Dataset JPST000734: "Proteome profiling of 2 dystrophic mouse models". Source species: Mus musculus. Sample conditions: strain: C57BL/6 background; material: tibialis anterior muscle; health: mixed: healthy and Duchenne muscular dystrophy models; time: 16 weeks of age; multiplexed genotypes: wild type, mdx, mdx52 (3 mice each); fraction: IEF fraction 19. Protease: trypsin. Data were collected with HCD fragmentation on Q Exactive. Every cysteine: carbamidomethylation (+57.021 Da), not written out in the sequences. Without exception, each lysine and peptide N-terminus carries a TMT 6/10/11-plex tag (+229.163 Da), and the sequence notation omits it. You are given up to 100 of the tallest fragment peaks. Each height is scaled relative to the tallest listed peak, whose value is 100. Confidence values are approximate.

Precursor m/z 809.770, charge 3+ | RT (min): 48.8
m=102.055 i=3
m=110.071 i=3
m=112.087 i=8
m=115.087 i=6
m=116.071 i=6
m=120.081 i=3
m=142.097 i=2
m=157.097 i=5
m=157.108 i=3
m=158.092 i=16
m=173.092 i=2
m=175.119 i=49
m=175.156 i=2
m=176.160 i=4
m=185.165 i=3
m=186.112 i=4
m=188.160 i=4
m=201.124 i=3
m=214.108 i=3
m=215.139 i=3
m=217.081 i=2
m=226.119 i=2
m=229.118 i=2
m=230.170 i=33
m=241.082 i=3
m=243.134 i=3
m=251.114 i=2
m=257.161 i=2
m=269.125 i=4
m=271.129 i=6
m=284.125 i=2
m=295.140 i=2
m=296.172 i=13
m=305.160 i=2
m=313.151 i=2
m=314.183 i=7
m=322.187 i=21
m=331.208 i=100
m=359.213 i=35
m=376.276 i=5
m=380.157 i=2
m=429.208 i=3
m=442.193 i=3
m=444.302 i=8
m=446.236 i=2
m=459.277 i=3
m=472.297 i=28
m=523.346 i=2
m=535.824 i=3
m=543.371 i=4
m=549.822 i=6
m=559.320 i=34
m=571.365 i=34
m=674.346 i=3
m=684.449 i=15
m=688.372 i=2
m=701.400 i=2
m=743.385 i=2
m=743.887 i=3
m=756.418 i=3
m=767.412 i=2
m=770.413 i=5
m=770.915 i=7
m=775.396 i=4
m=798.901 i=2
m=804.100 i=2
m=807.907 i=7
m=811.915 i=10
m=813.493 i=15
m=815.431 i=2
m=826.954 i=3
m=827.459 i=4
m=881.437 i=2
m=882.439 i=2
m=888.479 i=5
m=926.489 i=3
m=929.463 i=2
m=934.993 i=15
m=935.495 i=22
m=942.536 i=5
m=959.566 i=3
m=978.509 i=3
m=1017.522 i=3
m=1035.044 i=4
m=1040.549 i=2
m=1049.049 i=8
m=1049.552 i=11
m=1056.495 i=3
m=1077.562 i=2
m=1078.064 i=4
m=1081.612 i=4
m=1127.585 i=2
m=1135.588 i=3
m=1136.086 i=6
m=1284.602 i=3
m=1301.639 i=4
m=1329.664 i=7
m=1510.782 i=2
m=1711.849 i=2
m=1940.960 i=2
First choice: EIVIEERPSQELTDLN(deam)GVR [99%]
Modified residues: deamidation on N16
Elemental formula: C101[13C]4H176N27[15N]O37
Monoisotopic mass: 2426.2856 Da
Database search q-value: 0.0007
From protein: Methylthioribose-1-phosphate isomerase (Mri1, Q9CQT1)
Species: Mus musculus
Fragment ions:
102.06 immonium E
112.09 immonium R-NH3
157.10 internal GV
157.11 y1-H2O
158.09 y1-NH3
175.12 y1
201.12 internal DL-CO
215.14 internal LT
217.08 internal TD
229.12 internal DL
230.17 tag ion
243.13 internal IE
257.16 y2-NH3
295.14 internal PSQ-H2O
313.15 internal PSQ
314.18 y3-NH3
331.21 y3
359.21 b1
429.21 y4-NH3
442.19 internal PSQE
444.30 a2
446.24 y4
472.30 b2
543.37 a3
549.82 b7++
559.32 y5
571.37 b3
674.35 y6
684.45 b4
743.39 y13++
743.89 y13++ 13C
770.41 b11++
770.92 b11++ 13C
775.40 y7
798.90 y14-H2O++
804.10 p-NH3+++
807.91 y14++
813.49 b5
826.95 b12++
827.46 b12++ 13C
888.48 y8
926.49 b14-NH3++
934.99 b14++
935.50 b14++ 13C
942.54 b6
978.51 y17++
1017.52 y9
1035.04 y18++
1049.05 b16++
1049.55 b16++ 13C
1077.56 b17++
1078.06 b17++ 13C
1081.61 b7-NH3
1329.66 y12